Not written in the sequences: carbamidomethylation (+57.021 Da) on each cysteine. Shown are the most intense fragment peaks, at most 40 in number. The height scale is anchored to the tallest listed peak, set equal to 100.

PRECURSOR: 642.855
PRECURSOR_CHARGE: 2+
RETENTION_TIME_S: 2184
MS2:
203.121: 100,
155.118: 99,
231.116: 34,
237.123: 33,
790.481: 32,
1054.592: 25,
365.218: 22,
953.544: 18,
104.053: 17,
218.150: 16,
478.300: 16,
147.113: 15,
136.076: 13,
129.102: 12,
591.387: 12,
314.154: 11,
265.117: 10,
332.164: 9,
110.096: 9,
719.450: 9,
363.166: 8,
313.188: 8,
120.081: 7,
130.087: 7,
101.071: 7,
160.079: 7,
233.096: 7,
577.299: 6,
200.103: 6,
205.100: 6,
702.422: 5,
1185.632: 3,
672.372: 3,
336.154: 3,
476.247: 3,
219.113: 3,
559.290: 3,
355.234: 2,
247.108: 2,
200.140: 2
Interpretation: VMTYAQLLFAK
Confidence: 0.99
Chemical formula: C61H97N13O15S
Theoretical neutral mass: 1283.6948 Da
Share of listed intensity explained: 79%
Bond coverage: 10 of 10
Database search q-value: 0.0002
Neutral mass: 1283.695 Da
Order not fixed by the main ion series: none
Fragment ions: 147.113 (y1 +K), 218.150 (y2 +A), 365.218 (y3 +F), 478.300 (y4 +L), 591.387 (y5 +L), 719.450 (y6 +Q), 790.481 (y7 +A), 953.544 (y8 +Y), 1054.592 (y9 +T), 1185.632 (y10 +M), 231.116 (b2 +VM), 332.164 (b3 +T), 129.102 (y1-H2O), 130.087 (y1-NH3), 200.140 (y2-H2O), 702.422 (y6-NH3), 314.154 (b3-H2O), 203.121 (a2), 200.103 (int. AQ), 205.100 (int. MT-CO), 219.113 (int. FA), 233.096 (int. MT), 237.123 (int. TY-CO), 247.108 (int. TY-H2O), 265.117 (int. TY), 313.188 (int. AQL), 336.154 (int. TYA), 355.234 (int. QLL), 363.166 (int. YAQ), 476.247 (int. YAQL), 101.071 (Imm-Q), 104.053 (Imm-M), 120.081 (Imm-F), 136.076 (Imm-Y)

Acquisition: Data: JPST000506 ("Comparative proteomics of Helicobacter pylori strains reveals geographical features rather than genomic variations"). Proteins were proteolysed with trypsin.